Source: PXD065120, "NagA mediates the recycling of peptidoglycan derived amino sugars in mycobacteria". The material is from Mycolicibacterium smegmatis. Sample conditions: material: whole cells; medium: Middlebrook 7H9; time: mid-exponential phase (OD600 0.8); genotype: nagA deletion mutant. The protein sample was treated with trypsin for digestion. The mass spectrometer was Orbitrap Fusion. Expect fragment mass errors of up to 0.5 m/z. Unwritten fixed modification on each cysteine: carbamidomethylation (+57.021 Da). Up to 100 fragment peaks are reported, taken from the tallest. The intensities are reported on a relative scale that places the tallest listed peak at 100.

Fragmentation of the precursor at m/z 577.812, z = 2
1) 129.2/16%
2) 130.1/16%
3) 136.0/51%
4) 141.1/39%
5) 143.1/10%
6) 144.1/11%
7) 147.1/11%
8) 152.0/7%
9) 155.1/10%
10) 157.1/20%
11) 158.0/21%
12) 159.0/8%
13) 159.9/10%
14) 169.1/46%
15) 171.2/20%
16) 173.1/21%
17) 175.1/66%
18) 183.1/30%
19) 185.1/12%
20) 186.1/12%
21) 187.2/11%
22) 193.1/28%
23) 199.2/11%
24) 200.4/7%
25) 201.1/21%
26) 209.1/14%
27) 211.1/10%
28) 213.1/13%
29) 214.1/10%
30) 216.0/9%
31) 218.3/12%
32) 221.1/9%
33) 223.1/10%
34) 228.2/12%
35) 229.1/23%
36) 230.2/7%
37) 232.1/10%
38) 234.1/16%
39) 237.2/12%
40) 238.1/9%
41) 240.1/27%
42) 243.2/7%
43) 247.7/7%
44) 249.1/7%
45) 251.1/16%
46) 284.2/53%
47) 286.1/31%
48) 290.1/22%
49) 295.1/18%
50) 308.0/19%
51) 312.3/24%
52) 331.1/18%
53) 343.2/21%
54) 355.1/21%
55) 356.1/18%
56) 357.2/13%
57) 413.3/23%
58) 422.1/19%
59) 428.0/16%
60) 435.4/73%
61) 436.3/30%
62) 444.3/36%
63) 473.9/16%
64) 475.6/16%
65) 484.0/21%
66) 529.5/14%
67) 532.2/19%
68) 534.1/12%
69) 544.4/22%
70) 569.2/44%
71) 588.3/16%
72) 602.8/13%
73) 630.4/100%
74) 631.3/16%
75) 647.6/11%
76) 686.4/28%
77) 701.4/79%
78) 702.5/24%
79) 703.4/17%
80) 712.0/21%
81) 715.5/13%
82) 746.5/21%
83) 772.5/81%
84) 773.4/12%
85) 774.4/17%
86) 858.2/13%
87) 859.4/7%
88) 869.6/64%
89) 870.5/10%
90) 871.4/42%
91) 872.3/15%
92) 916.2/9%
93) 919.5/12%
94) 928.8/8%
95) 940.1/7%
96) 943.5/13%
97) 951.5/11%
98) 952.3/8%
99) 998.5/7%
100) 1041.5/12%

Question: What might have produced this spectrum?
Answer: LGDPAAGELGVR
Probability correct: 0.99

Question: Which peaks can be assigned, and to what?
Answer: 175.1 y1, 331.1 y3, 444.3 y4, 630.4 y6, 701.4 y7, 772.5 y8, 869.6 y9, 435.4 y9^2, 1041.5 y11, 171.2 b2, 286.1 b3, 143.1 a2, 569.2 parent-H2O^2, 631.3 y6 13C, 702.5 y7 13C, 773.4 y8 13C, 870.5 y9 13C

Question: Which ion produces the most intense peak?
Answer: The peak at m/z 630.4 is y6: the last 6 residues (GELGVR), charge 1+.